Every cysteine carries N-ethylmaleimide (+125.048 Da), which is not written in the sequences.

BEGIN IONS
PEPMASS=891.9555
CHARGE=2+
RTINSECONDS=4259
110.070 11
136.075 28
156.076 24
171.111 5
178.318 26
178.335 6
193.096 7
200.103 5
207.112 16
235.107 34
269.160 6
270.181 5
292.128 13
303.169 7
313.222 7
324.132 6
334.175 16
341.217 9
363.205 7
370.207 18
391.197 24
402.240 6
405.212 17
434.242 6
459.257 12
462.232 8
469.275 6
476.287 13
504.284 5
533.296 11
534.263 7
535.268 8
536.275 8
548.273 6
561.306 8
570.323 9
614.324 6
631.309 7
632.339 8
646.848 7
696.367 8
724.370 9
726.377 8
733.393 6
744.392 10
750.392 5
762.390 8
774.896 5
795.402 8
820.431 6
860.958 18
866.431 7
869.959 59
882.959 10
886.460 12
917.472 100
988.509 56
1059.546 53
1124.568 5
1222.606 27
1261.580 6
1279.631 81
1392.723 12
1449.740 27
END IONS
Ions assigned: imm(H) 110.070 | imm(Y) 136.075 | y(1) 156.076 | int(AV) 171.111 | a(2) 207.112 | b(2) 235.107 | y(2) 269.160 | int(VGL) 270.181 | int(GYA) 292.128 | b(3) 334.175 | int(AVGL) 341.217 | a(4) 363.205 | y(3) 370.207 | b(4) 391.197 | int(LGYA) 405.212 | y(4) 469.275 | a(5) 476.287 | b(5) 504.284 | int(PSYTV) 548.273 | b(6) 561.306 | y(5) 570.323 | y(12)-H2O++ 631.309 | a(7) 696.367 | b(7) 724.370 | y(6) 733.393 | y(15)++ 774.896 | b(8) 795.402 | y(7) 820.431 | b(9) 866.431 | parent-H2O++ 882.959 | y(8) 917.472 | y(9) 988.509 | y(10) 1059.546 | y(11) 1222.606 | y(12) 1279.631 | y(13) 1392.723 | y(14) 1449.740
Potential peptides: {"YAVGLGYAAPSYTVTLH": 0.99}
Calculated mass: 1781.8988 Da; Mass error: -1.3 ppm; Measured neutral mass: 1781.896 Da

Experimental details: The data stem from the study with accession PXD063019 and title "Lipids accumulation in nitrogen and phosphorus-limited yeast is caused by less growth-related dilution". The study's record names Yarrowia lipolytica and Rhodotorula toruloides. Sample details: strain: IFO0880; material: cells; method: label-free data-dependent acquisition, Orbitrap Fusion Lumos. The enzyme used for digestion was trypsin. Fragmented by HCD.